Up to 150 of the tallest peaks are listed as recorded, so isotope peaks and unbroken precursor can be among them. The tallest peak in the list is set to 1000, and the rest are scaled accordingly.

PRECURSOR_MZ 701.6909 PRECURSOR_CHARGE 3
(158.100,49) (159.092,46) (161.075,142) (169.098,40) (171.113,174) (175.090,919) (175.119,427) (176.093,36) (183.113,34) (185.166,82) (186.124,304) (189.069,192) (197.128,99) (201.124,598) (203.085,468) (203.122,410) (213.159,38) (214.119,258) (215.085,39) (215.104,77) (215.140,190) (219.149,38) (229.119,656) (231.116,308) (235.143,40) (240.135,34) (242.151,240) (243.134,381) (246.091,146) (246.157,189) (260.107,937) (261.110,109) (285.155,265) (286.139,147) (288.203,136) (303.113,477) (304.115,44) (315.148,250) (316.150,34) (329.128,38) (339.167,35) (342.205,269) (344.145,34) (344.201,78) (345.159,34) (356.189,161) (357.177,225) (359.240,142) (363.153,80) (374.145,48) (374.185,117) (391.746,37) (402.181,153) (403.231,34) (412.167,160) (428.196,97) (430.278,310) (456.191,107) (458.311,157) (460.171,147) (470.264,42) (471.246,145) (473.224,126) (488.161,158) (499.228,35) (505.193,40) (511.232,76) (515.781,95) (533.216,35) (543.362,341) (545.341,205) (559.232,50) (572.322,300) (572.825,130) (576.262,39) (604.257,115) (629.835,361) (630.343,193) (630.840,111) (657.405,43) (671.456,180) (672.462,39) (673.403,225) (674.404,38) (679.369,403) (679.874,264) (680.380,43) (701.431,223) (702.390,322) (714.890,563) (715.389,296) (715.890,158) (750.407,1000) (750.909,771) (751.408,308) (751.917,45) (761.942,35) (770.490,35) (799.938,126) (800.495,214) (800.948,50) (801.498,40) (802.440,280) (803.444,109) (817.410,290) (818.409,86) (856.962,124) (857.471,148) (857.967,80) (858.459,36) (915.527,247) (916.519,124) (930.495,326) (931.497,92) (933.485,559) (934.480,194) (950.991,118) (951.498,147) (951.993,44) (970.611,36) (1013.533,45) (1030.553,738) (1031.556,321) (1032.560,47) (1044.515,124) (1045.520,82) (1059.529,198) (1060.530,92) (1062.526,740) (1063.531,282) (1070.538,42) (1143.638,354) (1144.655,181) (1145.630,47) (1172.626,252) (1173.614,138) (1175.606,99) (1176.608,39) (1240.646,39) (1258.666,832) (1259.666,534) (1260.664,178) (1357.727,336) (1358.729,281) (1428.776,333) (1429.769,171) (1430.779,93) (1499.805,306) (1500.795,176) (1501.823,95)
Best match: AMGMNVAAVDIDDEKLALAR (99%)
Mods: none
Elemental formula: C88H151N25O30S2
Theoretical neutral mass: 2102.0500 Da
Precursor mass error: +0.4 ppm
Share of listed intensity explained: 60%
Bonds covered: 18 of 19
Species: Paracoccus denitrificans
Measured neutral mass: 2102.051 Da
Annotation: int MG-CO 161.075, int VA 171.113, a2 175.090, y1 175.119, a2 iso1 176.093, int NV-CO 186.124, int MG 189.069, b2 203.085, int NV 214.119, int VD 215.104, int VAA 242.151, int MN 246.091, y2 246.157, b3 260.107, b3 iso1 261.110, int NVA 285.155, int AVD 286.139, int GMN 303.113, int GMN iso1 304.115, int DID 344.145, int MNV 345.159, int AAVD 357.177, y3 359.240, y7-H2O^2+ 391.746, int GMNV 402.181, y4 430.278, b5-NH3 488.161, b5 505.193, y9^2+ 515.781, y5 543.362, y10^2+ 572.322, y10^2+ iso1 572.825, a6 576.262, b6 604.257, y11^2+ 629.835, y6 671.456, y6 iso1 672.462, y12^2+ 679.369, y12^2+ iso1 679.874, y12^2+ iso2 680.380, y13^2+ 714.890, y13^2+ iso1 715.389, y13^2+ iso2 715.890, y14^2+ 750.407, y14^2+ iso1 750.909, y14^2+ iso2 751.408, y15^2+ 799.938, y7 800.495, y7 iso1 801.498, y16^2+ 856.962, y16^2+ iso1 857.471, y16^2+ iso2 857.967, y8 915.527, y18^2+ 950.991, y18^2+ iso1 951.498, y18^2+ iso2 951.993, y9-NH3 1013.533, y9 1030.553, y9 iso1 1031.556, y9 iso2 1032.560, y10 1143.638, y11-H2O 1240.646, y11 1258.666, y11 iso1 1259.666, y11 iso2 1260.664, y12 1357.727, y12 iso1 1358.729, y13 1428.776, y13 iso1 1429.769, y13 iso2 1430.779, y14 1499.805
Probably mixed in: DLIEMEQSGILR, 2+, precursor 702.37. Ions: b2 229.119, y2 288.203, b3 342.205, y4 458.311, b4 471.246, y5 545.341, y6 673.403, y7 802.440, y8 933.485, y9 1062.526, y10 1175.606

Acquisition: The sample derives from Paracoccus denitrificans PD1222. Conditions of this sample: strain: PD1222; material: cells; time: mid-exponential phase; extract: SDS lysate, tryptic peptides (SP3). Proteolysis was carried out with trypsin. Recorded on Q Exactive.